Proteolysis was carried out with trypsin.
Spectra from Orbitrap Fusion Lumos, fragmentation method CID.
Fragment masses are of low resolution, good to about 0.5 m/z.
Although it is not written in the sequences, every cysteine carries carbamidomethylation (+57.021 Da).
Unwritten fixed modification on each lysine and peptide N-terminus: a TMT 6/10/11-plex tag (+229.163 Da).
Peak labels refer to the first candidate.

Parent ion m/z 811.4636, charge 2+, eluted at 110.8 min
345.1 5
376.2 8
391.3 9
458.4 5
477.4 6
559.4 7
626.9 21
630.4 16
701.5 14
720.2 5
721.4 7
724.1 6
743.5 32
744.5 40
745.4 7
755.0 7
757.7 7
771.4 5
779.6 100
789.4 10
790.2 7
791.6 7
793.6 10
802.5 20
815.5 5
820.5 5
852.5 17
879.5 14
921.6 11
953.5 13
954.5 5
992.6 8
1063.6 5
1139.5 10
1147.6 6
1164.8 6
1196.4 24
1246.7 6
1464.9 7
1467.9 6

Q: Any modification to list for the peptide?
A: Yes. Modification(s): oxidation on M10.

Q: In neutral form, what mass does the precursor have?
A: It is 1620.913 Da, since (m/z − 1.00728) × 2 gives that value.

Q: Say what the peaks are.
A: y1 376.2, y6 879.5, y7 992.6, y8 1063.6, y9 1164.8, b2 458.4, b3 559.4, b4 630.4, b5 743.5, y5-NH3 791.6, y9-NH3 1147.6, prec-H2O++ 802.5

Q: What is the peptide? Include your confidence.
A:
#1 EVTALAPSTM[+15.9949]K - 0.98

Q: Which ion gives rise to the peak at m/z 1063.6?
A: You are looking at y8 at m/z 1063.6, which corresponds to the last 8 residues (ALAPSTMK), charge 1+.

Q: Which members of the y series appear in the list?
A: y1, y6, y7, y8 and y9.